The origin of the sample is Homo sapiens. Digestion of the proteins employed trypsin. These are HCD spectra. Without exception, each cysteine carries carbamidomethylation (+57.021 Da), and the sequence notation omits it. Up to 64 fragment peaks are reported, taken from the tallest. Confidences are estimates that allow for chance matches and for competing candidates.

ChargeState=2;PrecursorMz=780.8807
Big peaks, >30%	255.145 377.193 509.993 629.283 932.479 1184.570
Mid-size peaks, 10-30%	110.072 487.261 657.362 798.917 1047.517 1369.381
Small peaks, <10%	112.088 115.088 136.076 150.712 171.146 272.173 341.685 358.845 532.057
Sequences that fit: {"GYRHDSSTAVAGSPR": "90%"}
PTMs: none
Elemental formula: C64H101N23O23
Precursor mass error: +1.8 ppm
Bond coverage: 6 of 14
Protein match: Activating signal cointegrator 1 complex subunit 2 (ASCC2, Q9H1I8)
Species: Homo sapiens
Neutral mass: 1559.747 Da
Order taken from the database: G1-R3, S6-T8, A9-V10, A11-S13, P14-R15
Interpreted peaks: 110.072 -> H immonium, 112.088 -> R-NH3 immonium, 136.076 -> Y immonium, 255.145 -> y_2-NH3, 272.173 -> y_2, 377.193 -> b_3, 487.261 -> y_5, 629.283 -> b_5, 657.362 -> y_7, 932.479 -> y_10, 1047.517 -> y_11, 1184.570 -> y_12